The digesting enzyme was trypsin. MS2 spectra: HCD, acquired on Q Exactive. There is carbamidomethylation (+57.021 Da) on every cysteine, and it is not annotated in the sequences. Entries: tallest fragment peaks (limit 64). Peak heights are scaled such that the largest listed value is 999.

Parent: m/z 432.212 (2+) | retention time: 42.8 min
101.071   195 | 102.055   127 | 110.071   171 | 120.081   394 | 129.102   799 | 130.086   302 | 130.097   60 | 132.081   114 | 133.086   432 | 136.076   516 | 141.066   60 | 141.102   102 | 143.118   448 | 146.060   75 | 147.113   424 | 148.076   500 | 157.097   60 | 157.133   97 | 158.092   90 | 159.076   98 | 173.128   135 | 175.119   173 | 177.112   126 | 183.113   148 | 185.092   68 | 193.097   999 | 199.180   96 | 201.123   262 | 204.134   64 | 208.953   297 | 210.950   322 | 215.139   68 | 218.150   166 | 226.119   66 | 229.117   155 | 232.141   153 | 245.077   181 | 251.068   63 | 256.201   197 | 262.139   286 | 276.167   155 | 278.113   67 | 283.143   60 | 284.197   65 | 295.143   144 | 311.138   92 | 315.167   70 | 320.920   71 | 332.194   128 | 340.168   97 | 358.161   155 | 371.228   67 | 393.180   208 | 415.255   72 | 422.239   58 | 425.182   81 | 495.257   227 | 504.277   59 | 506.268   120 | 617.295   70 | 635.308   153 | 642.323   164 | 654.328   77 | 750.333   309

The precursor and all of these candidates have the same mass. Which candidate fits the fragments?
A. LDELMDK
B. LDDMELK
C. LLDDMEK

It's A: LDELMDK. Number of matched b and y ions: 8 for A, 4 for B and 2 for C.

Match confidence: 0.99
Fragment ions: 102.055: immonium E, 129.102: y1-H2O, 130.086: y1-NH3, 147.113: y1, 201.123: a2, 229.117: b2, 262.139: y2, 358.161: b3, 393.180: y3, 506.268: y4, 617.295: y5-H2O, 635.308: y5, 750.333: y6